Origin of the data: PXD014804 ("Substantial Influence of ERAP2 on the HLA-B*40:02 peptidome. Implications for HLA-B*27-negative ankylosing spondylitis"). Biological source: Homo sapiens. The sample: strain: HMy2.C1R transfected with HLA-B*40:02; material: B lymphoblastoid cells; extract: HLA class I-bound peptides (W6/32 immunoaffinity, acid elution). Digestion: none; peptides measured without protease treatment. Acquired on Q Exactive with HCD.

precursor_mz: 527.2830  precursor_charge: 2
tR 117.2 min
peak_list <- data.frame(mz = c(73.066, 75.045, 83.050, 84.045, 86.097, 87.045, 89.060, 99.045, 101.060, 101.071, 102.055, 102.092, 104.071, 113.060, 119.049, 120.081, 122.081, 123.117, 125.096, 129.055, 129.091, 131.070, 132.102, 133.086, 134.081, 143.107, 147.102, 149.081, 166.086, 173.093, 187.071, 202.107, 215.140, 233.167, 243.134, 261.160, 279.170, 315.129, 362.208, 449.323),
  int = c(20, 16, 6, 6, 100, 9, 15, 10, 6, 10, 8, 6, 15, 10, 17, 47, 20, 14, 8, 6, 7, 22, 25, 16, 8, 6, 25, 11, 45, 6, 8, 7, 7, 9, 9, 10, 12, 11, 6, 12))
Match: GEQVTLFLF - fairly confident, 95%
Modifications: none
Formula: C51H76N10O14
Calculated monoisotopic mass: 1052.5542 Da
Error: -2.7 ppm
Share of listed intensity explained: 43%
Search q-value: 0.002
Protein: Protein ECT2 (ECT2, Q9H8V3)
Taxon: Homo sapiens
Residues the ladder does not order: G1-E2, V4-F7
Peaks accounted for: 86.097 [imm(L/I)] | 120.081 [imm(F)] | 166.086 [y1] | 279.170 [y2] | 315.129 [b3] | 261.160 [y2-H2O] | 101.071 [imm(Q)] | 187.071 [b2] | 102.055 [imm(E)] | 84.045 [imm(E-H2O)] | 362.208 [TLF internal]